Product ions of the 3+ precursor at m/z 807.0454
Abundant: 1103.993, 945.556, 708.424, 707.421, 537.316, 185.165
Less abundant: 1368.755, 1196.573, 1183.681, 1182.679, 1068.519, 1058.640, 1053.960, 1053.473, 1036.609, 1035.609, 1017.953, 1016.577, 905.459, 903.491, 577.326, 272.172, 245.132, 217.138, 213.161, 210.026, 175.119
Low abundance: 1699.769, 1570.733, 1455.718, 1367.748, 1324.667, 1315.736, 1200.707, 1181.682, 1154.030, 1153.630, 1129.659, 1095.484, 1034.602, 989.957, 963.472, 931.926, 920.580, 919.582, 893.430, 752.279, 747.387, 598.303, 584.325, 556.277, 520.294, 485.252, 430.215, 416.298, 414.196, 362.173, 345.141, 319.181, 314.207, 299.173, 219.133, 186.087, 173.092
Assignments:
ion	m/z
y1+ +R	175.119
y3+ +FY	485.252
y4+ +V	584.325
y5+ +Y	747.387
y7+ +GT	905.459
y8+ +Y	1068.519
y9+ +Q	1196.573
y10+ +K	1324.667
y11+ +M	1455.718
y12+ +D	1570.733
y13+ +E	1699.769
y14++ +Y	931.926
y16++ +GD	1017.953
y17++ +A	1053.473
y18++ +T	1103.993
b2+ +IV	213.161
b3+ +T	314.207
b10+	1095.484
a2+	185.165
internal TAGD	345.141
Putative IDs:
1) IVTAGDYEDMKQYGTYVFYR - 0.99
Theoretical neutral mass: 2418.1202 Da
Precursor mass error: -2.4 ppm
Matched intensity: 31%
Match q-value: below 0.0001
Neutral mass: 2418.114 Da
Probably co-isolated: MLGQFDLVGIPPAPR (2+), giving b2+ 245.132, y2+ 272.172, b4+ 430.215, y5+ 537.316, y7+ 707.421, y10+ 1034.602

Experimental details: Proteins were cut into peptides with trypsin. The instrument was Q Exactive.